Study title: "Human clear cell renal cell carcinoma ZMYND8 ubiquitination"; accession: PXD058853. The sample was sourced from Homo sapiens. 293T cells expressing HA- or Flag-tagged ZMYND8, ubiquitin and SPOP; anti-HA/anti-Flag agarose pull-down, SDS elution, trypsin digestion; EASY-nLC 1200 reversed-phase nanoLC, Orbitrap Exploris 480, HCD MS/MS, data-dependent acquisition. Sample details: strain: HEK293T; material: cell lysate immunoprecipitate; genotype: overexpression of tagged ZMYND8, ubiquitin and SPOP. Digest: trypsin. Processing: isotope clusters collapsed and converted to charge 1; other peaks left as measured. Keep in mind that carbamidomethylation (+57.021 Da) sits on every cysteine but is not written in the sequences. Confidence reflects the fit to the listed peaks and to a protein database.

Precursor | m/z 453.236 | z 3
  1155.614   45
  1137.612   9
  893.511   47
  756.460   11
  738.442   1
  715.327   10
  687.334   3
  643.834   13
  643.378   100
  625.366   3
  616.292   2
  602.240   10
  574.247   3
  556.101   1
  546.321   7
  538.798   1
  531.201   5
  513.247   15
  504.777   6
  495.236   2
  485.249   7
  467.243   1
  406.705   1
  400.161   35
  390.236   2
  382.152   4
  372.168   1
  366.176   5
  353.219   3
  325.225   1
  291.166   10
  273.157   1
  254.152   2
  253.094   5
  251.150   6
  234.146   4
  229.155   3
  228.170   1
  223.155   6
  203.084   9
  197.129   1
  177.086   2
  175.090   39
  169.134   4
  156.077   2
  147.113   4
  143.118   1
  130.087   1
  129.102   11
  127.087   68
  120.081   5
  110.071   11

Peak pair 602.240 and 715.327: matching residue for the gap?
The step is 113.087; leucine or isoleucine (L/I) has residue mass 113.084 and matches it.

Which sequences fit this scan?
AMFDHIPVGVGSK, high, 99%

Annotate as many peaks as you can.
147.113: y1 | 234.146: y2 | 291.166: y3 | 390.236: y4 | 546.321: y6 | 643.378: y7 | 756.460: y8 | 893.511: y9 | 504.777: y10++ | 1155.614: y11 | 643.834: y12++ | 203.084: b2 | 602.240: b5 | 715.327: b6 | 129.102: y1-H2O | 130.087: y1-NH3 | 273.157: y3-H2O | 625.366: y7-H2O | 738.442: y8-H2O | 1137.612: y11-H2O | 175.090: a2 | 574.247: a5 | 687.334: a6 | 169.134: int. PV-CO | 197.129: int. PV | 223.155: int. HI-CO | 251.150: int. HI | 253.094: int. DH | 254.152: int. PVG | 353.219: int. PVGV | 366.176: int. DHI | 400.161: int. FDH | 513.247: int. FDHI | 531.201: int. MFDH | 110.071: immonium H | 120.081: immonium F

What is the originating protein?
RNA-splicing ligase RtcB homolog (RTCB, Q9Y3I0), residues 146 to 158.

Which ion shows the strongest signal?
m/z 643.378 is identified as y7, representing the last 7 residues (PVGVGSK), charge 1+.

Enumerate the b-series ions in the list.
b2, b5 and b6.